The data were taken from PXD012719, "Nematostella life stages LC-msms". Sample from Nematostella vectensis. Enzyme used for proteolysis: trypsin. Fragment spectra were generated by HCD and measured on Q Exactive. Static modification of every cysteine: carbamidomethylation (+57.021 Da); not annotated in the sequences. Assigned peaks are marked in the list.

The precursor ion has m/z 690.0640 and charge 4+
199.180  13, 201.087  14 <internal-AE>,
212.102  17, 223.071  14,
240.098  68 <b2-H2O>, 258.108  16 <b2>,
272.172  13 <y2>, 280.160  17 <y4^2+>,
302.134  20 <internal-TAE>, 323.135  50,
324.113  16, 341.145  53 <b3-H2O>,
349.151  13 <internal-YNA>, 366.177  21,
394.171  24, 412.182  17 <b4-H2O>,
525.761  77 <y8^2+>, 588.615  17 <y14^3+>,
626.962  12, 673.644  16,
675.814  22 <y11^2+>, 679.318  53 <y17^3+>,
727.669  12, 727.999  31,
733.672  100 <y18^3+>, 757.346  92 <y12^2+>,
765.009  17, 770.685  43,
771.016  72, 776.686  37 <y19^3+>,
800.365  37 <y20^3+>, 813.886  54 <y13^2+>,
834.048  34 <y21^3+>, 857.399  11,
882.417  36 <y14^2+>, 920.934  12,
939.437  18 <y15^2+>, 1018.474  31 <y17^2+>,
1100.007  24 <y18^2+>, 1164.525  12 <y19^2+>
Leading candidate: EQTAEYGTNHIYNADTFNEMRPR (prob. 0.99)
Calculated mass: 2756.2249 Da
Mass error: +0.7 ppm
Protein: Alpha-N-acetylglucosaminidase (NEMVEDRAFT_v1g89359, A7RQ06)
Position in protein: 236-258